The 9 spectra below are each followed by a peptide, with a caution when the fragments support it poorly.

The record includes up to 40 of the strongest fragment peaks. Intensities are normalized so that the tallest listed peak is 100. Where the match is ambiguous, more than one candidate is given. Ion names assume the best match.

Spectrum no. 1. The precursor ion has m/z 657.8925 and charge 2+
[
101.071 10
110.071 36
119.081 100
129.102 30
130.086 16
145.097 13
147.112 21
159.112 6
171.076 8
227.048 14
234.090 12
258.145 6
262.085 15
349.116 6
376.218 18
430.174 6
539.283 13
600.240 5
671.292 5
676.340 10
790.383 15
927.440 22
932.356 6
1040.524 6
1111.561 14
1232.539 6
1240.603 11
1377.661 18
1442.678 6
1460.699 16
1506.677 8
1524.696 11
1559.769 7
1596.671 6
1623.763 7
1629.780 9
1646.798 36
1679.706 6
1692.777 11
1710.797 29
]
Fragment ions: no ion series assigned
Suggested sequence: unassigned
Measured neutral mass: 1313.770 Da

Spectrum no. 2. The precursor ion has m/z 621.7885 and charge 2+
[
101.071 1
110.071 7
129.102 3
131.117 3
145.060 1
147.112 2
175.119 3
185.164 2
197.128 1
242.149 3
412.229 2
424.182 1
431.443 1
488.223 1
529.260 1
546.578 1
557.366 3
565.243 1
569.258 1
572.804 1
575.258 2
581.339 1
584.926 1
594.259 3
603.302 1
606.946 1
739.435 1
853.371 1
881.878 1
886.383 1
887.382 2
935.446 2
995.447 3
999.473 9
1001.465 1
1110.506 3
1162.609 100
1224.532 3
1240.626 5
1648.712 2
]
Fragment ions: no ion series assigned
Suggested sequence: unknown
Measured neutral mass: 1241.562 Da

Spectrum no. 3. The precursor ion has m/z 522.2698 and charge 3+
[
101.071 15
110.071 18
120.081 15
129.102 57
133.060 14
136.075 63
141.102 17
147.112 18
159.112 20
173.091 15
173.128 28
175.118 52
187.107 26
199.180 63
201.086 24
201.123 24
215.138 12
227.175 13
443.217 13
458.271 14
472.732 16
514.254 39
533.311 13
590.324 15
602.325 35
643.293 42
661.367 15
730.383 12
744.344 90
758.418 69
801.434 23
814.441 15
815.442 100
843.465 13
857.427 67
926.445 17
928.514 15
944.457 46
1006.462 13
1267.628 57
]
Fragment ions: no ion series assigned
Suggested sequence: no reliable match
Measured neutral mass: 1563.788 Da

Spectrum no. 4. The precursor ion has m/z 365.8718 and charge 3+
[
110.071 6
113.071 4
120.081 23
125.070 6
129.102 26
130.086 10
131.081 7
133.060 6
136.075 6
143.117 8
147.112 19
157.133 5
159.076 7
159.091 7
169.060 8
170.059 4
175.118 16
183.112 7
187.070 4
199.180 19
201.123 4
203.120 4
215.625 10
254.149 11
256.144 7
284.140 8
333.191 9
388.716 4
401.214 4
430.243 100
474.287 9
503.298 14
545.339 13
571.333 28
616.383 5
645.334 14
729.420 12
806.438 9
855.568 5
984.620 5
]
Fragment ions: 147.11 (y_1 +K) | 131.08 (y_2++ +N) | 129.10 (y_1-H2O) | 130.09 (y_1-NH3) | 199.18 (a_2) | 110.07 (immonium H)
Suggested sequence: LLHNRSNNK
How sure: low, 45%
Other candidates: something unlisted [low, 55%]
Measured neutral mass: 1094.594 Da

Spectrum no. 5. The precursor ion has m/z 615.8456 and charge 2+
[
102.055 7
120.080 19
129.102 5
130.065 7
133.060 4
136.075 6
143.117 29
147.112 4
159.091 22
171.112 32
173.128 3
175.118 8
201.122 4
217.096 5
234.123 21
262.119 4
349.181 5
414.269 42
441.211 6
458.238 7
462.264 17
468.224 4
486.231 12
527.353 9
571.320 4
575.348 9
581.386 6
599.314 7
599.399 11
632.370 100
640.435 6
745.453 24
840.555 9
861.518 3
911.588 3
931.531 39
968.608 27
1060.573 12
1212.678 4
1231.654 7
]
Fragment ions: no ion series assigned
Suggested sequence: not identified
Measured neutral mass: 1229.677 Da

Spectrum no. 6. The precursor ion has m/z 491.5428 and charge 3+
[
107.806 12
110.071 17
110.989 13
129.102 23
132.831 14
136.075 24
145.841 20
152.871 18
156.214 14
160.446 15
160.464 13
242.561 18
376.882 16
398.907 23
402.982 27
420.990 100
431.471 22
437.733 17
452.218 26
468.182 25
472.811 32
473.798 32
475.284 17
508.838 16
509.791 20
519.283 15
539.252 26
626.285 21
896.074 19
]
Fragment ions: no ion series assigned
Suggested sequence: unknown
Measured neutral mass: 1471.607 Da

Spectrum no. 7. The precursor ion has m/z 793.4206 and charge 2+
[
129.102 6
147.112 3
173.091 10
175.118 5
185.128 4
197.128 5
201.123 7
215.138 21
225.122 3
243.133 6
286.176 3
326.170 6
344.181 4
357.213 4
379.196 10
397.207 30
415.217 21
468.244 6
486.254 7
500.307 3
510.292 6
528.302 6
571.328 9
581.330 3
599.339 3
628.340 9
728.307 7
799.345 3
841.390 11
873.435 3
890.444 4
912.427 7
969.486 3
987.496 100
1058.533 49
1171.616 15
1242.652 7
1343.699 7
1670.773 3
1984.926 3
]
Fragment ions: no ion series assigned
Suggested sequence: no peptide assigned
Measured neutral mass: 1584.827 Da

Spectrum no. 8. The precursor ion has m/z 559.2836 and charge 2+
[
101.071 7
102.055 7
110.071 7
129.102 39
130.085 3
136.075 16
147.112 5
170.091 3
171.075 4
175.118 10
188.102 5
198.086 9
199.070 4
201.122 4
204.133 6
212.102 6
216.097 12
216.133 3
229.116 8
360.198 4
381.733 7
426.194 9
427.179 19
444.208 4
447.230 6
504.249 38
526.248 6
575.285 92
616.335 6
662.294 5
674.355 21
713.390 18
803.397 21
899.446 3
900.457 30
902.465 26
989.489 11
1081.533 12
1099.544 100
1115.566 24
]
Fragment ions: no ion series assigned
Suggested sequence: not identified
Measured neutral mass: 1116.553 Da

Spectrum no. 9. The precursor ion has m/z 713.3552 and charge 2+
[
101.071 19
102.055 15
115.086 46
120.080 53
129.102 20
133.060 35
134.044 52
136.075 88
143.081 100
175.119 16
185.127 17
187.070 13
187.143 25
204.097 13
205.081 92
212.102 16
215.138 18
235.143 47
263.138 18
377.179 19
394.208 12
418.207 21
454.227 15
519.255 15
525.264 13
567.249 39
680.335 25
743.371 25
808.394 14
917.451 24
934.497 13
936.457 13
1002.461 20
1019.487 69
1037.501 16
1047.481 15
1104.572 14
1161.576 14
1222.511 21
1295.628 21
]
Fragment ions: no ion series assigned
Suggested sequence: no reliable match
Measured neutral mass: 1424.696 Da

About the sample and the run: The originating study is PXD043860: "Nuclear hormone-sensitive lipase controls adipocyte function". Source species: Homo sapiens. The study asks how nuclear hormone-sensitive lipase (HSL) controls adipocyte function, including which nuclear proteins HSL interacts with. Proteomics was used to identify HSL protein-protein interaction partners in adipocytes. Digestion protease: trypsin. Recorded on Q Exactive. Charge deconvolution was applied to those fragments whose charge was readable.